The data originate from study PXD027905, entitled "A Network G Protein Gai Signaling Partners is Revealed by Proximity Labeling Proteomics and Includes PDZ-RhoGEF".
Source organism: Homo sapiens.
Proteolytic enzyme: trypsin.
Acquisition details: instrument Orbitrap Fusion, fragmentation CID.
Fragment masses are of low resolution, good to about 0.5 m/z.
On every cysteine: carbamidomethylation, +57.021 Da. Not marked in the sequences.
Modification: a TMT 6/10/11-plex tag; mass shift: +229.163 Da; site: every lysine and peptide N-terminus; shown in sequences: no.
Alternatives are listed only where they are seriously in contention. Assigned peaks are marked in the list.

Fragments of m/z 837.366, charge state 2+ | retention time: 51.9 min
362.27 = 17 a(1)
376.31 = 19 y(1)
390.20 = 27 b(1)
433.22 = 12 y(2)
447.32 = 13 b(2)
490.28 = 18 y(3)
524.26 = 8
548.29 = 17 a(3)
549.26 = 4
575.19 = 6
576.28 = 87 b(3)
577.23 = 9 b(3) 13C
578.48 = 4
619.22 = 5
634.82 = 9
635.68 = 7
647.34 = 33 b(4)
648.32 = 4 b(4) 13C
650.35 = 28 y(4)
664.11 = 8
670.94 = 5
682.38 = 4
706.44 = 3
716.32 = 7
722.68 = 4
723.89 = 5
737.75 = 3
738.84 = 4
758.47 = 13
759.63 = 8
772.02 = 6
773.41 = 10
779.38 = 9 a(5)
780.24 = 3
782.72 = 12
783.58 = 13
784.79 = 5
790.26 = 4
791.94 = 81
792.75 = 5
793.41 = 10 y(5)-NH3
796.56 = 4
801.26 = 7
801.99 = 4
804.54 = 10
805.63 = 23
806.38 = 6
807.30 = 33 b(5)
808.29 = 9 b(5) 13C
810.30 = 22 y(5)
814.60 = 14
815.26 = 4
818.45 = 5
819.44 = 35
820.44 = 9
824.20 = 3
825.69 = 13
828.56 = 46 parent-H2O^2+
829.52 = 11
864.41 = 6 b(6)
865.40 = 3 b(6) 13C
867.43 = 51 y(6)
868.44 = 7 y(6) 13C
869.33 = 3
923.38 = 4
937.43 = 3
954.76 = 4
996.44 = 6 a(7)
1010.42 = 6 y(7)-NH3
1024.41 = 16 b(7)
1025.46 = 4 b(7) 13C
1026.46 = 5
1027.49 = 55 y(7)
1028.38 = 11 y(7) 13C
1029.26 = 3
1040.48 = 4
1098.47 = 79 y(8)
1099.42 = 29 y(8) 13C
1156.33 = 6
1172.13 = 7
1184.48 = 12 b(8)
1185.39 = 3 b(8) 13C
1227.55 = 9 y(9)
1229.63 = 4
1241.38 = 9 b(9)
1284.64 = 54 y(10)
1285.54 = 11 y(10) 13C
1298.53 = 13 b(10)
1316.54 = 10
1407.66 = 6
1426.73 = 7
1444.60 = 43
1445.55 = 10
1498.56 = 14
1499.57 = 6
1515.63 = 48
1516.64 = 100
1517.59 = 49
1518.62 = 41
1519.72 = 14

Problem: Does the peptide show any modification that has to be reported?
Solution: Negative.

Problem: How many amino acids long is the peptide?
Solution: A total of 11 residues.

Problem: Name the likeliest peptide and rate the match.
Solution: CGEACGCCGGK (prob. 99%)